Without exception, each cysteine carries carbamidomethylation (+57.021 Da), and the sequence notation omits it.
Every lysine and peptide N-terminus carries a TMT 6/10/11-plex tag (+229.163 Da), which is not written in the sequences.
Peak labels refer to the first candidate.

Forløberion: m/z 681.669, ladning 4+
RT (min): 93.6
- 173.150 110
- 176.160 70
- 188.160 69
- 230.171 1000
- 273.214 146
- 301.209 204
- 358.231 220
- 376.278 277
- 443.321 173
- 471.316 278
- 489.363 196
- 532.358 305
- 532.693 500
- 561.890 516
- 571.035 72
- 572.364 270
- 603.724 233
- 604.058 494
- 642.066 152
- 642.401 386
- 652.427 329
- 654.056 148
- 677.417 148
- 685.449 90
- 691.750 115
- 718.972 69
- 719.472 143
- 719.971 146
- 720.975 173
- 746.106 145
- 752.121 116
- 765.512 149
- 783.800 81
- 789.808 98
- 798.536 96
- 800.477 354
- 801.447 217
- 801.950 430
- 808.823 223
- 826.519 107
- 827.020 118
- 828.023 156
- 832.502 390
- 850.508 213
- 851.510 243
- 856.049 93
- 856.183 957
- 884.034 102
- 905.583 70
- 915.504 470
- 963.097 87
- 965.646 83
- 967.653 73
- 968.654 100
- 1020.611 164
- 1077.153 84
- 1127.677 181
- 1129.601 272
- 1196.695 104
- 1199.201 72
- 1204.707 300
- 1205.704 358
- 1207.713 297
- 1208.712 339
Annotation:
m/z 376.278: y1
m/z 489.363: y2
m/z 652.427: y3
m/z 765.512: y4
m/z 561.890: y5^2+
m/z 532.358: y7^3+
m/z 603.724: y9^3+
m/z 642.066: y10^3+
m/z 301.209: b1
m/z 358.231: b2
m/z 471.316: b3
m/z 572.364: b4
m/z 685.449: b5
m/z 800.477: b6
m/z 915.504: b7
m/z 1129.601: b9
m/z 801.447: b11^2+
m/z 273.214: a1
m/z 443.321: a3
m/z 677.417: parent-NH3^4+
m/z 230.171: intact tag
m/z 532.693: y7^3+ isotope
m/z 604.058: y9^3+ isotope
Candidates: {"AGITIDDVDKDKIYLK": "very strong"}
Molecular formula: C113[13C]16H215N23[15N]4O35
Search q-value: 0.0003
Observed mass: 2722.647 Da
Residues whose order the peaks leave open: V8-D9, K10-D11

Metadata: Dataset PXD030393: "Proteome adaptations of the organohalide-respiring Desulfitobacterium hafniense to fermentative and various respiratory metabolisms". Sample species: Desulfitobacterium hafniense DCB-2. Sample conditions: strain: DCB-2; material: cells; extract: OFF-Gel peptide fraction; fraction: 03. Proteolysis: trypsin. Acquired on Orbitrap Fusion Lumos with HCD.